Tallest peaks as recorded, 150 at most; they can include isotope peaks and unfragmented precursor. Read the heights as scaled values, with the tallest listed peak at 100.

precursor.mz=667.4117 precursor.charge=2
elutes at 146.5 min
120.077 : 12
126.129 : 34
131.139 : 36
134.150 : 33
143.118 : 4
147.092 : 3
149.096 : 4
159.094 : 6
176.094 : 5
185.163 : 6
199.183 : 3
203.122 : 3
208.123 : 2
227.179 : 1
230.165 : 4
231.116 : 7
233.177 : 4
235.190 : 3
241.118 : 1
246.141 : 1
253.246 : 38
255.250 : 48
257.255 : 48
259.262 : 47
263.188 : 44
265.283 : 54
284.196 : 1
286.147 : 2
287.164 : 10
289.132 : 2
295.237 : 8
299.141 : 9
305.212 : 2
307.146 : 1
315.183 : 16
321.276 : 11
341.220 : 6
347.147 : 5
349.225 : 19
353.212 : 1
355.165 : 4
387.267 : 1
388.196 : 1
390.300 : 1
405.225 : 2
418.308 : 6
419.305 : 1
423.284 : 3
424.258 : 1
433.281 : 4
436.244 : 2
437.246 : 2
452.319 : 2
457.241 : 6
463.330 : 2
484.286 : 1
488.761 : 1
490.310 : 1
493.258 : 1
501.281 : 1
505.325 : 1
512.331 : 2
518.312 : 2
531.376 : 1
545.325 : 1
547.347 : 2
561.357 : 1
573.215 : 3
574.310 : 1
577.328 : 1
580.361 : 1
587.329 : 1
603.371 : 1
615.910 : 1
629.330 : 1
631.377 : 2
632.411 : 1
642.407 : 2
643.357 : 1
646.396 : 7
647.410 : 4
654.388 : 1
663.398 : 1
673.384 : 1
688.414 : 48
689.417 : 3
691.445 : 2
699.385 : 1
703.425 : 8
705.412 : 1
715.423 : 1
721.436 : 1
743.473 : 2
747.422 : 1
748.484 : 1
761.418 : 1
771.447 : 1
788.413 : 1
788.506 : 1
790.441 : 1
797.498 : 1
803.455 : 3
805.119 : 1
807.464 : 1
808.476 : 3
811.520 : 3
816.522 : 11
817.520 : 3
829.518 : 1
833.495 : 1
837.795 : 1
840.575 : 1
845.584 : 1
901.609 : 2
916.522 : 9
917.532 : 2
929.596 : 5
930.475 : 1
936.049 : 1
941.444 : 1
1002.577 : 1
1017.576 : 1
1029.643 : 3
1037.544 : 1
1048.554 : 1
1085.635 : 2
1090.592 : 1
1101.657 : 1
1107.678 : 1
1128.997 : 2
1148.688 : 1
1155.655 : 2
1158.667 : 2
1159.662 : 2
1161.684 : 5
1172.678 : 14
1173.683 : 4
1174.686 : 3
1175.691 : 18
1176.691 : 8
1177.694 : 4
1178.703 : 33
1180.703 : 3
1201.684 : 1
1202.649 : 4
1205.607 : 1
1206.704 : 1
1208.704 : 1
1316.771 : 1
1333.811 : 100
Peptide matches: {"[TMTpro]-IIDGLLVMR": "fairly confident, 90%"}
PTMs: a TMTpro tag on the N-terminus; Molecular formula: C54[13C]7H109N13[15N]2O15S; Calculated monoisotopic mass: 1332.8124 Da; Precursor mass error: -2.6 ppm; Matched intensity: 32%; Bond coverage: 6 of 8; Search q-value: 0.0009
Ions assigned:
* 405.225 = y3
* 518.312 = y4
* 688.414 = y6
* 803.455 = y7
* 916.522 = y8
* 531.376 = b2
* 646.396 = b3
* 703.425 = b4
* 816.522 = b5
* 929.596 = b6
* 289.132 = y2-NH3
* 388.196 = y3-NH3
* 501.281 = y4-NH3
* 390.300 = a1
* 1333.811 = p
* 305.212 = intact tag
* 126.129 = reporter
* 131.139 = reporter
* 134.150 = reporter
* 689.417 = y6 isotope
* 817.520 = b5 isotope
* 917.532 = y8 isotope

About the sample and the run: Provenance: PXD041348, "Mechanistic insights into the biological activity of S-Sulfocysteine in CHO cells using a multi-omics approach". The sample derives from Cricetulus griseus. The sample: run type: fraction series; strain: CHO-K1 GS; material: cells; extract: tryptic peptides, high pH reversed-phase fraction; fraction: fraction 4. Digestion of the proteins employed trypsin. Acquisition was done on timsTOF Pro.